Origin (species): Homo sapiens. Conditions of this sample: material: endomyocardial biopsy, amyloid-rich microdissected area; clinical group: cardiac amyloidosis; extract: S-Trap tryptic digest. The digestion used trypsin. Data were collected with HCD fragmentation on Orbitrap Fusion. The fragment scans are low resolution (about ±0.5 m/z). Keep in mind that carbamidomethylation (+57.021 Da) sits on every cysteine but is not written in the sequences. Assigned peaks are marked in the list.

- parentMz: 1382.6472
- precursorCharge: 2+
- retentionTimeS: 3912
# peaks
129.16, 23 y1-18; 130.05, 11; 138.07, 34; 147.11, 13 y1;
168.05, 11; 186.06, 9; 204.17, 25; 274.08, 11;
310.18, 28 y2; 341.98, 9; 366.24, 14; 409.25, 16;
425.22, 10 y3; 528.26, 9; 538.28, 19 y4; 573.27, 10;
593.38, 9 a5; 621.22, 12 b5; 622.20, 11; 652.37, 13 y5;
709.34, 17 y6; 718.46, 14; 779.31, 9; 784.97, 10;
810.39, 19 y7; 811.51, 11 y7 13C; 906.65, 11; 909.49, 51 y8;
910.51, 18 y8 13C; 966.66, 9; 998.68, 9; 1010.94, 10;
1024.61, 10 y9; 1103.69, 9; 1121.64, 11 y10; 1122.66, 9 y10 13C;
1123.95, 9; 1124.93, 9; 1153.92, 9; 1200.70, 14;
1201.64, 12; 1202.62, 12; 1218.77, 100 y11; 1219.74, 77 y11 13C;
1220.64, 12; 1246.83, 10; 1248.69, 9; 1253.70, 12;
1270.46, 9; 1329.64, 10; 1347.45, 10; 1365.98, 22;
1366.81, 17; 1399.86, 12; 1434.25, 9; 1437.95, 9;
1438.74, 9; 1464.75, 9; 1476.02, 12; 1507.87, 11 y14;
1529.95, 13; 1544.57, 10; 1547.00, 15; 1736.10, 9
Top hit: FSKEEVDQM[Oxidation]FAAFPPDVTGNLDYK
How sure: 99%
Could also be: none found
PTMs: oxidation on M9
Calculated mass: 2763.2738 Da
Matched intensity: 46%
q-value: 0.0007
Source protein: Myosin regulatory light chain 2, ventricular/cardiac muscle isoform (MYL2, P10916)